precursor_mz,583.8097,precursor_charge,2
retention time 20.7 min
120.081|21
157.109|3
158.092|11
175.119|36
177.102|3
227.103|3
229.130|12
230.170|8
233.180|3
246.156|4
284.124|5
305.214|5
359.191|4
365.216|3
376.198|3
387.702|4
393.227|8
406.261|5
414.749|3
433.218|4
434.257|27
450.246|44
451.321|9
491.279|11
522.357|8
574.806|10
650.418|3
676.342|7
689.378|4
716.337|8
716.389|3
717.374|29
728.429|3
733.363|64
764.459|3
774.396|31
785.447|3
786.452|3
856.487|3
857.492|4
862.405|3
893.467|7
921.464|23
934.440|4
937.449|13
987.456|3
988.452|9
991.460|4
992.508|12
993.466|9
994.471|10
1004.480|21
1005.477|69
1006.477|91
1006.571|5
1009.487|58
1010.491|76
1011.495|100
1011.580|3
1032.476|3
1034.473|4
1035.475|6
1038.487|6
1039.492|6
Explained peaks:
175.119	y1 +R
246.156	y2 +A
393.227	y3 +F
450.246	y4 +G
676.342	y6 +PE
733.363	y7 +G
434.257	b1 +(+304.21)-E
491.279	b2 +G
717.374	b4 +PE
774.396	b5 +G
921.464	b6 +F
992.508	b7 +A
157.109	y1-H2O
158.092	y1-NH3
229.130	y2-NH3
376.198	y3-NH3
433.218	y4-NH3
716.337	y7-NH3
406.261	a1
689.378	a4
893.467	a6
574.806	parent-H2O^2
284.124	internal-GPE
120.081	imm. F
305.214	tag ion
Best match: (+304.21)-EGPEGFAR
How sure: 99%
Mods: a TMTpro tag on the N-terminus | Molecular formula: C45[13C]7H80N12[15N]2O16 | Calculated mass: 1165.6052 Da | Cleavages seen: 6 of 7

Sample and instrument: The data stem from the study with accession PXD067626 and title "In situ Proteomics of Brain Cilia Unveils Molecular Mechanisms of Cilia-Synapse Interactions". The biological material was derived from Mus musculus. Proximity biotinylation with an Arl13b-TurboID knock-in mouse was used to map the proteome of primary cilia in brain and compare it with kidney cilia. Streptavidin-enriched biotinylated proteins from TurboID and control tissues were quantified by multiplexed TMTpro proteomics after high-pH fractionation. Sample conditions: extract: streptavidin-enriched biotinylated proteins; fraction: fraction 5. The digest was prepared with trypsin. Spectra were acquired by HCD fragmentation.